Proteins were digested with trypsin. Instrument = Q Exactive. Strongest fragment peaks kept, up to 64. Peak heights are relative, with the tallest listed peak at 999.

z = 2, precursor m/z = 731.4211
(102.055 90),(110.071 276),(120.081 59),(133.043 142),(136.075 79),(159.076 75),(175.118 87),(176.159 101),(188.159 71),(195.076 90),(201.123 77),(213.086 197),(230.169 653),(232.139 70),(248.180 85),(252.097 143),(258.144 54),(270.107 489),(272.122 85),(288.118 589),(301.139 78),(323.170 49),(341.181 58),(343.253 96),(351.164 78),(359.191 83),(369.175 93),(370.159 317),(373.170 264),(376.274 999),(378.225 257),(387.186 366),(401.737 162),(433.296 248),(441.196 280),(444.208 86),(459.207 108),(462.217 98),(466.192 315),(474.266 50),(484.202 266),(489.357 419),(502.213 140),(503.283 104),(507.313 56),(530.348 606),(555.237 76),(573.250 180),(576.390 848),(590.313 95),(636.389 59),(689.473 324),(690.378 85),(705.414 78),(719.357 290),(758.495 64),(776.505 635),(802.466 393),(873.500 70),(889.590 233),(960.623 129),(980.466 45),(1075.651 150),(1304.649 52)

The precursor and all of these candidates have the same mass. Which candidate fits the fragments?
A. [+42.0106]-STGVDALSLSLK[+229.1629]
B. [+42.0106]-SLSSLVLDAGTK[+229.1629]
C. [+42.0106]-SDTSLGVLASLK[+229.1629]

A ([+42.0106]-STGVDALSLSLK[+229.1629]). Matched b and y ions per candidate: 12 for A, 1 for B and 3 for C.

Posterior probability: 0.99
Ions assigned:
- y1, 376.274
- y2, 489.357
- y3, 576.390
- y4, 689.473
- y5, 776.505
- y6, 889.590
- y7, 960.623
- y8, 1075.651
- b3, 288.118
- b4, 387.186
- b5, 502.213
- b6, 573.250
- y5-H2O, 758.495
- b2-H2O, 213.086
- b3-H2O, 270.107
- b4-H2O, 369.175
- b5-H2O, 484.202
- b6-H2O, 555.237
- a1, 102.055
- a4, 359.191
- internal TG, 159.076
- internal LS, 201.123
- internal TGV, 258.144
- internal GVD, 272.122
- internal TGVD, 373.170
- whole tag, 230.169